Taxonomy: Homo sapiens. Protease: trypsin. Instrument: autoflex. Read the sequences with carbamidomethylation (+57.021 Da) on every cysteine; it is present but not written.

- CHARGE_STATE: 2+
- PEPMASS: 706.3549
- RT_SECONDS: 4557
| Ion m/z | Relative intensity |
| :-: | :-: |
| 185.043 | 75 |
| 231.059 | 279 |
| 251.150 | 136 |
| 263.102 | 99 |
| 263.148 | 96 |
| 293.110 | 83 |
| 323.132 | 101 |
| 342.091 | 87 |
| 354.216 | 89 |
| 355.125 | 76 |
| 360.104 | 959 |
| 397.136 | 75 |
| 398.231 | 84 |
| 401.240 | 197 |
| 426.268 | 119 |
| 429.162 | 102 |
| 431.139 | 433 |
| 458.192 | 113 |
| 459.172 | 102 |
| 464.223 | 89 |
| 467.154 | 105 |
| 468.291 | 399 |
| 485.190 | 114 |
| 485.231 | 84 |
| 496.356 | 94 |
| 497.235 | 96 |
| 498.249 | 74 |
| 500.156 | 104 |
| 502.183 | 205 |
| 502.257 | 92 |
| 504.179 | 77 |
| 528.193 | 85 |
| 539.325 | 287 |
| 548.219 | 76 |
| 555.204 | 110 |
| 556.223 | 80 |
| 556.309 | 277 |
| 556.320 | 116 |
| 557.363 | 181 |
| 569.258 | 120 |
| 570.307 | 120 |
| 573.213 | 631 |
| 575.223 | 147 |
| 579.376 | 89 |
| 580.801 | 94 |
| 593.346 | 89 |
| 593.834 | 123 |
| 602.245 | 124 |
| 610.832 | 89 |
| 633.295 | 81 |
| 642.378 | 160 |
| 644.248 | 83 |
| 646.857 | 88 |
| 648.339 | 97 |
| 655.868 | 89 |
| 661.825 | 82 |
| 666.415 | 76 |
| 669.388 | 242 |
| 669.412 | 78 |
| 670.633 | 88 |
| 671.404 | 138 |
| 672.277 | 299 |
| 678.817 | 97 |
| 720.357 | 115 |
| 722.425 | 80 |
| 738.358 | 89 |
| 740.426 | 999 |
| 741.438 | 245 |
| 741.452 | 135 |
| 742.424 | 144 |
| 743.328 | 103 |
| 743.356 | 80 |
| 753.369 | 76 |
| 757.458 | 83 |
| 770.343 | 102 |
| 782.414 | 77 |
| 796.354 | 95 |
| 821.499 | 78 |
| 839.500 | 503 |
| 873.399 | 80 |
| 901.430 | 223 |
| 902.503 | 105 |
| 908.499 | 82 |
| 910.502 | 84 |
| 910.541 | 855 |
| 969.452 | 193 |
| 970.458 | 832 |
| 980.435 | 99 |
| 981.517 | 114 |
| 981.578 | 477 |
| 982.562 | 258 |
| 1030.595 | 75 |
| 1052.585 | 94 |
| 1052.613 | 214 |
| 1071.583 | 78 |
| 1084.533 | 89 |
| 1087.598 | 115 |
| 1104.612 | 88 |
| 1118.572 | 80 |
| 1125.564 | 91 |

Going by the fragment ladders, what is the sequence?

Precursor at m/z 706.3549 and 2+, hence neutral mass 1410.695 Da.

With water plus a proton (19.018) as the starting point, the y ladder from the C-terminus reads:
y(n) 556.309: +537.291 = a stretch that the mass alone does not identify
y(n) 669.388: +113.079 = L/I
y(n) 740.426: +71.038 = A
y(n) 839.500: +99.074 = V
y(n) 910.541: +71.041 = A
y(n) 981.578: +71.037 = A
y(n) 1052.613: +71.035 = A
Beyond the last y ion, up to the whole peptide (MH+): 359.09 = a stretch that the mass alone does not identify

b-ion ladder, read starting at the N-terminus, from a single proton (1.007):
b2 231.059: +230.052 = tentatively D + D
b3 360.104: +129.045 = E
b4 431.139: +71.035 = A
b5 502.183: +71.044 = A
b6 573.213: +71.030 = A
b7 672.277: +99.064 = V
b8 743.328: +71.051 = A

These singly charged ions give only part of the sequence: [230.052]EAAAVAL[537.291]. L is written for L/I.

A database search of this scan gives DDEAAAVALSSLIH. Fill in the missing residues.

230.052 Da is DD, whose residues add up to 230.054.
537.291 Da is SSLIH, whose residues add up to 537.291.
The peptide's calculated mass is 1410.699 Da.

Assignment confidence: very high, 99%
Fragment assignments:
ion	m/z
y5	556.31
y6	669.39
y7	740.43
y8	839.50
y9	910.54
y10	981.58
y11	1052.61
b2	231.06
b3	360.10
b4	431.14
b5	502.18
b6	573.21
b7	672.28
b8	743.33
y2-H2O	251.15
y7-H2O	722.43
y8-H2O	821.50
b3-H2O	342.09
b6-H2O	555.20
b12-H2O	1125.56
internal LSSL	401.24